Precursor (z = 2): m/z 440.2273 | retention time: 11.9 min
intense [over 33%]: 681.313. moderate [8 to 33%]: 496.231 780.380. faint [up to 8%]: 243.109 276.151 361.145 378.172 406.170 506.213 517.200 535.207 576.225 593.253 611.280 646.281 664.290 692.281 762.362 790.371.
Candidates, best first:
1. VVANGYEK - 0.98
Modifications: none | Theoretical neutral mass: 878.4498 Da | Error: -11.1 ppm | Explained intensity: 80% | Cleavages seen: 4 of 7 | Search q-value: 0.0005 | Observed mass: 878.440 Da | Order not fixed by the main ion series: A3-N4, G5-Y6, E7-K8
Peak assignments: y6 681.313, y7 780.380, y4 496.231, y6-NH3 664.290, internal-ANG 243.109, y5-NH3 593.253, y2 276.151, internal-ANGY 406.170

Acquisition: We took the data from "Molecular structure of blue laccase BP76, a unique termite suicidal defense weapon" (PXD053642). Organism: Neocapritermes taracua. Conditions of this sample: material: purified blue laccase BP76 protein; extract: LysC and trypsin digest. Digestion was done with trypsin. Measured on timsTOF SCP.